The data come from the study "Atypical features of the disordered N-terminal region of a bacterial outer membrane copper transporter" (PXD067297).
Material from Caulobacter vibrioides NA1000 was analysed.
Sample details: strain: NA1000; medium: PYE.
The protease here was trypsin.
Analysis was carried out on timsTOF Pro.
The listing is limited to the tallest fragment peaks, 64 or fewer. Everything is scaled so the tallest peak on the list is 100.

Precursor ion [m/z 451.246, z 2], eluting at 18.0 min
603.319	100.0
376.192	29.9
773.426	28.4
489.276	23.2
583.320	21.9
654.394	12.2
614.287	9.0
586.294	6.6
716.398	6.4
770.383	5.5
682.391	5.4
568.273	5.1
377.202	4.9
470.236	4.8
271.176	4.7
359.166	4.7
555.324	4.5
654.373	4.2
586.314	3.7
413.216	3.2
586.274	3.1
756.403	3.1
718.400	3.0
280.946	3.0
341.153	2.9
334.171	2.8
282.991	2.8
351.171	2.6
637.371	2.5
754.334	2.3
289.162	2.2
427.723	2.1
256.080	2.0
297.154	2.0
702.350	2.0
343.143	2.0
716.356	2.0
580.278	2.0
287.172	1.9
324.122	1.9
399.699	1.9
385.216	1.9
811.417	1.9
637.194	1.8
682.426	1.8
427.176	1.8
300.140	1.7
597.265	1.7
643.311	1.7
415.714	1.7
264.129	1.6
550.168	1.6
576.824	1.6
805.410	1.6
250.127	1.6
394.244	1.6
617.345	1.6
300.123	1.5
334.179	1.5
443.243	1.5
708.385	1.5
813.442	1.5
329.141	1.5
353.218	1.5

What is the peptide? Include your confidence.
GAGINISNR
Estimated probability: 99%

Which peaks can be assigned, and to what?
289.162: y2 | 359.166: y3-NH3 | 376.192: y3 | 385.216: a5 | 413.216: b5 | 489.276: y4 | 586.294: y5-NH3 | 603.319: y5 | 716.398: y6 | 756.403: y7-NH3 | 773.426: y7

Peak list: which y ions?
y2, y3, y4, y5, y6 and y7.

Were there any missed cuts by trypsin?
Missed sites: 0.

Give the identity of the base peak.
The identity of the m/z 603.319 peak is y5: the last 5 residues (NISNR), charge 1+.

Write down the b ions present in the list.
b5.